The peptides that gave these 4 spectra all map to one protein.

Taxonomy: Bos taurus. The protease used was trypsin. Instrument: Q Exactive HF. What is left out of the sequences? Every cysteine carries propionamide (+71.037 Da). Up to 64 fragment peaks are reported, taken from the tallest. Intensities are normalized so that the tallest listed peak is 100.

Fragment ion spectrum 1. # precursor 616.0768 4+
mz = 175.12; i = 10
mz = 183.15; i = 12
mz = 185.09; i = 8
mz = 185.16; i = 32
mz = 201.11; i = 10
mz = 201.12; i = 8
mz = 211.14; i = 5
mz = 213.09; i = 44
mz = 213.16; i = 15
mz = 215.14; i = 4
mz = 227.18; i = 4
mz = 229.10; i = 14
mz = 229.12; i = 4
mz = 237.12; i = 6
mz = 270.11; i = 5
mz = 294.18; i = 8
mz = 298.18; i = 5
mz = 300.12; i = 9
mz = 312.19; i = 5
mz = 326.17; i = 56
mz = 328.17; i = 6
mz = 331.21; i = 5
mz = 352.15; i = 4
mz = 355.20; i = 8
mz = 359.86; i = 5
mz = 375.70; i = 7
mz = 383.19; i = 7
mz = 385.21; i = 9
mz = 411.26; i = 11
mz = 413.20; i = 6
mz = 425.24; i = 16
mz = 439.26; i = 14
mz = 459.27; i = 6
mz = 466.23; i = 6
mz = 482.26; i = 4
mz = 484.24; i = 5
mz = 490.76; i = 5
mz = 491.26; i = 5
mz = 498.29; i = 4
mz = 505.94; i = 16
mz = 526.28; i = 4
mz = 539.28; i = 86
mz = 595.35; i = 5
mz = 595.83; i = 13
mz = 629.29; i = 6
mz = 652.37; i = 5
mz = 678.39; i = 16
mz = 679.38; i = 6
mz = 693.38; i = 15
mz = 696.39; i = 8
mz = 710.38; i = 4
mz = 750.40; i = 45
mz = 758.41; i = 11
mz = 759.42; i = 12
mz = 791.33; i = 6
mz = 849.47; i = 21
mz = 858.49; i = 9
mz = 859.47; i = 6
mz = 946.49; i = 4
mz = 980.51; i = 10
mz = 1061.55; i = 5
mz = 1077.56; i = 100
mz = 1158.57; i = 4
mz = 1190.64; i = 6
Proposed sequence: IVN[+0.9840]GPITYSPDILPMVGPHQGVR (very likely, 95%)
Assignments: 175.12 (y1+) | 183.15 (internal PI-CO) | 185.09 (internal SP) | 185.16 (a2+) | 211.14 (internal PI) | 213.09 (internal PD) | 213.16 (b2+) | 215.14 (internal IT) | 227.18 (internal IL) | 270.11 (internal N[+0.9840]GP) | 294.18 (internal PIT-H2O) | 300.12 (internal SPD) | 312.19 (internal PIT) | 326.17 (internal PDI) | 328.17 (internal PMV) | 331.21 (y3+) | 352.15 (internal TYS) | 359.86 (y10+++) | 375.70 (y7++) | 383.19 (internal N[+0.9840]GPI) | 385.21 (b4+) | 413.20 (internal SPDI) | 425.24 (y8++) | 439.26 (internal PDIL) | 459.27 (y4+) | 482.26 (b5+) | 490.76 (y9++) | 491.26 (y9++ isotope) | 505.94 (y14+++) | 539.28 (y10++) | 595.35 (b6+) | 595.83 (y11++) | 652.37 (y12++) | 678.39 (b7-H2O+) | 693.38 (y6+) | 696.39 (b7+) | 750.40 (y7+) | 758.41 (y14++) | 849.47 (y8+) | 859.47 (b8+) | 946.49 (b9+) | 980.51 (y9+) | 1077.56 (y10+) | 1158.57 (b11+) | 1190.64 (y11+)

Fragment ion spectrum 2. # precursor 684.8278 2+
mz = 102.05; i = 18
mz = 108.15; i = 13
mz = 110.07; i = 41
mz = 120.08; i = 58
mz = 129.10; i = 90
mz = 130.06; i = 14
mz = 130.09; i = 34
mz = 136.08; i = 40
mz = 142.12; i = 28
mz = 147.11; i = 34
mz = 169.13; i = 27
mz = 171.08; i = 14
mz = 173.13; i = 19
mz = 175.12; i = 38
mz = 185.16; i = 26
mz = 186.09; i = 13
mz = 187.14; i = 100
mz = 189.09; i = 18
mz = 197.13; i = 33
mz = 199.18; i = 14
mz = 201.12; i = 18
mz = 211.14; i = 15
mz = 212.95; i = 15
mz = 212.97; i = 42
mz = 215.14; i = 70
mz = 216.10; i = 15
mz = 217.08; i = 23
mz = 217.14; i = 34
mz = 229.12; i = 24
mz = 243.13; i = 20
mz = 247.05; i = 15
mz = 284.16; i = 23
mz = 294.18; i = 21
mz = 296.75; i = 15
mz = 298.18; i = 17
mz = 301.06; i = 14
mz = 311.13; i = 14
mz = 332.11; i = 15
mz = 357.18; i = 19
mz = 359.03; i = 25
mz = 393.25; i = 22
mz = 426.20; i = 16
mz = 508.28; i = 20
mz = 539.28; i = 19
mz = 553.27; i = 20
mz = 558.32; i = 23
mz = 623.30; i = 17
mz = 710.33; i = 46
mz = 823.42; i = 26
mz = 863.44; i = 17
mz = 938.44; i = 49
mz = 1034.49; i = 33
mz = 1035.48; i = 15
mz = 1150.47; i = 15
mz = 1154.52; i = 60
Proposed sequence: LTSEDLSDN[+0.9840]VFK (very likely, 95%)
Assignments: 102.05 (imm(E)) | 120.08 (imm(F)) | 129.10 (y1-H2O+) | 130.09 (y1-NH3+) | 147.11 (y1+) | 171.08 (internal TS-H2O) | 173.13 (internal LS-CO) | 187.14 (a2+) | 189.09 (internal TS) | 197.13 (b2-H2O+) | 201.12 (internal LS) | 215.14 (b2+) | 217.08 (internal SE) | 229.12 (internal DL) | 284.16 (b3-H2O+) | 294.18 (y2+) | 332.11 (internal SED) | 393.25 (y3+) | 508.28 (y4+) | 623.30 (y5+) | 710.33 (y6+) | 823.42 (y7+) | 938.44 (y8+) | 1154.52 (y10+)

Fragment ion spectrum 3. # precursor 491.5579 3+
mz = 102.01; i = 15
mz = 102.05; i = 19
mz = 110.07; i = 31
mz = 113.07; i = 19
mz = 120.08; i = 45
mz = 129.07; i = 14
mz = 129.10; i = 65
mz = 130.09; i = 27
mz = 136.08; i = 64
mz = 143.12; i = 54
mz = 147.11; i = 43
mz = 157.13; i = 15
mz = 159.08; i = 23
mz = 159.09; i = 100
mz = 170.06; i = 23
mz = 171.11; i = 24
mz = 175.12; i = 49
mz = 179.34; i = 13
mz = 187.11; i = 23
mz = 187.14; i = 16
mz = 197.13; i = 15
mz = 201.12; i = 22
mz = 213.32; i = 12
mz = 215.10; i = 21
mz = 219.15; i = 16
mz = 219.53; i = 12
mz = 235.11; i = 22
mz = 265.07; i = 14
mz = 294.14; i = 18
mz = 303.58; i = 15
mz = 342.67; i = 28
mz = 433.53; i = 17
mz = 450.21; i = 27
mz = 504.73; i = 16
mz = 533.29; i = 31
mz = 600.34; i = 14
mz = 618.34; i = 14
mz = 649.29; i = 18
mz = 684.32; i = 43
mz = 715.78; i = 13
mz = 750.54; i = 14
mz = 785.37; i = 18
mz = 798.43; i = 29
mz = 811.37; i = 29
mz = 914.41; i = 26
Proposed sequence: GTWDVETPHGSMR (near certain, 99%)
Assignments: 102.05 (imm(E)) | 110.07 (imm(H)) | 159.08 (b2+) | 159.09 (imm(W)) | 175.12 (y1+) | 294.14 (y5++) | 342.67 (y6++) | 450.21 (y4+) | 684.32 (y6+) | 785.37 (y7+) | 914.41 (y8+)

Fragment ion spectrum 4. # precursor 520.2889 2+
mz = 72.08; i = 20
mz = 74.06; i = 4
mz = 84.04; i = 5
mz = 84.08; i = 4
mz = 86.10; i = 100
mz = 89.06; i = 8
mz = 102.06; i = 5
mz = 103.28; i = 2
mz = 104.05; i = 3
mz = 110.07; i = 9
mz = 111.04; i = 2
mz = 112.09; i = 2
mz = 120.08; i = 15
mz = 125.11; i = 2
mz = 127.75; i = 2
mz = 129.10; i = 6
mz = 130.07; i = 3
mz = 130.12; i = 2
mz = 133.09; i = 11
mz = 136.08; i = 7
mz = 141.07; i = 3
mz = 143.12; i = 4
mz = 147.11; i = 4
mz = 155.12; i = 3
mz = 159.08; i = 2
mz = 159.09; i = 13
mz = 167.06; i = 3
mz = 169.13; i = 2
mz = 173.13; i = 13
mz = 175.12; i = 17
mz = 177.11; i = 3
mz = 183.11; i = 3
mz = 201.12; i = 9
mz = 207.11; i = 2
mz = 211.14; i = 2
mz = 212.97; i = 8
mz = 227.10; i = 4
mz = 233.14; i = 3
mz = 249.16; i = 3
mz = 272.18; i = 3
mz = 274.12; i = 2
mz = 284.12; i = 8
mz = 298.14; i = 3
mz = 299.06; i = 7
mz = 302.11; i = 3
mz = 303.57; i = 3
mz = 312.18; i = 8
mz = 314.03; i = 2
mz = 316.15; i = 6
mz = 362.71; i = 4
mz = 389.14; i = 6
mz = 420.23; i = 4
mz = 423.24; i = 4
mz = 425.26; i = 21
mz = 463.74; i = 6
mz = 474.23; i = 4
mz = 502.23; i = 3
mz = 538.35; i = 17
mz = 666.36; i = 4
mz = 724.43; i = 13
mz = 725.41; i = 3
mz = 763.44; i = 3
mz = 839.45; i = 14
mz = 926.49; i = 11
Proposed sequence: LSDWILHR (near certain, 99%)
Assignments: 86.10 (imm(L/I)) | 110.07 (imm(H)) | 112.09 (imm(R-NH3)) | 159.09 (imm(W)) | 173.13 (a2+) | 175.12 (y1+) | 183.11 (b2-H2O+) | 201.12 (b2+) | 274.12 (internal DW-CO) | 298.14 (b3-H2O+) | 302.11 (internal DW) | 312.18 (y2+) | 316.15 (b3+) | 362.71 (y5++) | 389.14 (internal SDW) | 420.23 (y6++) | 425.26 (y3+) | 463.74 (y7++) | 474.23 (a4+) | 502.23 (b4+) | 538.35 (y4+) | 724.43 (y5+) | 839.45 (y6+) | 926.49 (y7+)

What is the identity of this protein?
Dimethylglycine dehydrogenase (DMGDH, F1MDJ6).

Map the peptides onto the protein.
GTWDVETPHGSMR (228-240), IVNGPITYSPDILPMVGPHQGVR (367-389), LSDWILHR (411-418), LTSEDLSDNVFK (644-655).

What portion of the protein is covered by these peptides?
56 of 899 residues; coverage 6%.